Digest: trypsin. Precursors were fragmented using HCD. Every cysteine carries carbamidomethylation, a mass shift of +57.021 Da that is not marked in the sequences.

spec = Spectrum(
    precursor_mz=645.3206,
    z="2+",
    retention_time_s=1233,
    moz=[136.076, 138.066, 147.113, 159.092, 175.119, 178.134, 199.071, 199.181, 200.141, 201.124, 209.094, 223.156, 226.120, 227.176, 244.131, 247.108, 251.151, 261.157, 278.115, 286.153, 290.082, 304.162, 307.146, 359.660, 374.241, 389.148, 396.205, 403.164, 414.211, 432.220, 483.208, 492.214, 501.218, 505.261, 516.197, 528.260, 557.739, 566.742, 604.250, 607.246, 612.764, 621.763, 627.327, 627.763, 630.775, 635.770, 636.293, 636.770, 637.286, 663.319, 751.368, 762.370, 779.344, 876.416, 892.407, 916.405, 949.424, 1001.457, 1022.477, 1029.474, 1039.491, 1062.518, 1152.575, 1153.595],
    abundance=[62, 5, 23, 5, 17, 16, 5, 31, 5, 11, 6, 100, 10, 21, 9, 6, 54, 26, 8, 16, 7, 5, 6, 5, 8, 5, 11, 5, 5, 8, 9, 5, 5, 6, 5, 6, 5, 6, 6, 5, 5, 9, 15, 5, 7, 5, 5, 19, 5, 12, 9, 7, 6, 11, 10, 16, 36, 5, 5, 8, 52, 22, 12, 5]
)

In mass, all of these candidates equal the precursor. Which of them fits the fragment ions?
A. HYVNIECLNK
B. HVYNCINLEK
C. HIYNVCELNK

HIYNVCELNK, candidate C.

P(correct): 0.99
Assigned peaks:
| m/z | ion |
|---|---|
| 136.08 | immonium Y |
| 147.11 | y1+ |
| 223.16 | a2+ |
| 244.13 | y2-NH3+ |
| 251.15 | b2+ |
| 261.16 | y2+ |
| 278.12 | internal-YN |
| 290.08 | internal-CE |
| 374.24 | y3+ |
| 389.15 | internal-VCE |
| 396.21 | b3-H2O+ |
| 403.16 | internal-CEL |
| 414.21 | b3+ |
| 528.26 | b4+ |
| 627.33 | b5+ |
| 663.32 | y5+ |
| 876.42 | y7+ |
| 916.41 | b7+ |
| 1022.48 | y8-NH3+ |
| 1029.47 | b8+ |
| 1039.49 | y8+ |
| 1152.58 | y9+ |